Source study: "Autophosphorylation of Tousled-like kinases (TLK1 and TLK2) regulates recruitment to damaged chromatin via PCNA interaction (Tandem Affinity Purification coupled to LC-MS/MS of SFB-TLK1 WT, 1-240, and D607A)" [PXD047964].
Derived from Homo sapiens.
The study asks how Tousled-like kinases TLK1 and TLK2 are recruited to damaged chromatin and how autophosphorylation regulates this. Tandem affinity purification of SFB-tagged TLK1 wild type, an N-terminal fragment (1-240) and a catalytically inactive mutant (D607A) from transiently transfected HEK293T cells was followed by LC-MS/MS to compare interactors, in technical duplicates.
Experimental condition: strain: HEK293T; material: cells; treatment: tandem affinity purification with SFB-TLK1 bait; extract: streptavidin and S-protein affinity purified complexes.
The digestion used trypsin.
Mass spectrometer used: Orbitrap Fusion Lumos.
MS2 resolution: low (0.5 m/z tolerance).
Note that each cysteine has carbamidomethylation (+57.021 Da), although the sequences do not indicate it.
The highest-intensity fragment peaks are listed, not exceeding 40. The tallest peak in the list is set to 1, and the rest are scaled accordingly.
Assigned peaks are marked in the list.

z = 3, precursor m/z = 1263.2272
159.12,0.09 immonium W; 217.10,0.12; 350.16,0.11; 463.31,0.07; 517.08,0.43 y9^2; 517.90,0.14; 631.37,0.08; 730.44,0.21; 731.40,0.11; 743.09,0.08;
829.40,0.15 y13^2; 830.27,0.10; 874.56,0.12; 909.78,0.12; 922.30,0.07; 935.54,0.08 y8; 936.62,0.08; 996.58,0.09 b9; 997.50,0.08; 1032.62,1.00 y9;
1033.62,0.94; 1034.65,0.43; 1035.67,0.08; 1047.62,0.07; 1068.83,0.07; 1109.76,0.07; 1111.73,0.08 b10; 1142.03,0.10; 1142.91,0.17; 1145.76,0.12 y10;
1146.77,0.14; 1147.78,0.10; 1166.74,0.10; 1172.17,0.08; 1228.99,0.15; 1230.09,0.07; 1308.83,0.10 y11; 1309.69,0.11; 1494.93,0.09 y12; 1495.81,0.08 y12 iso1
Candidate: IMDDDSYGVDGMDLTSQGAGTYWYLPPECFVVGK selected as M+1
Assignment confidence: 90%
Modified residues: only the fixed ones
Elemental formula: C168H244N38O56S3
Protein match: Serine/threonine-protein kinase tousled-like 1 (TLK1, Q9UKI8)
Residues: 613-646
Organism: Homo sapiens
Residues whose order the peaks leave open: I1-V9, G11-T21, P27-K34